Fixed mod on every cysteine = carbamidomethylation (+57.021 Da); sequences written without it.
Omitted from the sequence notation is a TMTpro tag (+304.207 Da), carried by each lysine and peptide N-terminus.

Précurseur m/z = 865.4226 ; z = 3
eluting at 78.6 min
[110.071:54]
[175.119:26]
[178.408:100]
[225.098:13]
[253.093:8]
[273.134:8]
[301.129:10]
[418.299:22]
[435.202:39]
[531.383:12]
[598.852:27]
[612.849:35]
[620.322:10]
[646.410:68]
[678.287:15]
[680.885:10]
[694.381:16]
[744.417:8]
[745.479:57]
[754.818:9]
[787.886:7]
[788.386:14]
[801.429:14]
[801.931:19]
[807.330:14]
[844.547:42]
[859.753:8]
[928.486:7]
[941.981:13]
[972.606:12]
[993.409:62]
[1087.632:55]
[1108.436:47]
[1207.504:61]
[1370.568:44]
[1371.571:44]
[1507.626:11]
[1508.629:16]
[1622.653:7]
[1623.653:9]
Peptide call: IIDVVQDHYVDWEQDMER
Certainty: 99%
PTMs: only the fixed ones | Share of listed intensity explained: 80% | Backbone bonds with an ion: 15 of 17 | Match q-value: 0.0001 | Protein: LEM domain-containing protein 2 (LEMD2, Q8NC56) | Position in protein: 418-435 | Protein's organism: Homo sapiens | Observed mass: 2593.246 Da
Fragment matches:
110.071,immonium H
175.119,y1
225.098,int(DH-CO)
253.093,int(DH)
273.134,int(HY-CO)
301.129,int(HY)
418.299,b1
435.202,y3
531.383,b2
612.849,b8++
646.410,b3
678.287,y5
694.381,b9++
745.479,b4
801.429,b11++
801.931,b11++ isotope
807.330,y6
844.547,b5
859.753,precursor-NH3+++
972.606,b6
993.409,y7
1087.632,b7
1108.436,y8
1207.504,y9
1370.568,y10
1371.571,y10 isotope
1507.626,y11
1508.629,y11 isotope
1622.653,y12
1623.653,y12 isotope

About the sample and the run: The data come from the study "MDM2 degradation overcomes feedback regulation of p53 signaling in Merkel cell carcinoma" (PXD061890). The sample derives from Homo sapiens. Proteolysis: trypsin. Acquisition details: instrument Orbitrap Fusion Lumos, fragmentation HCD.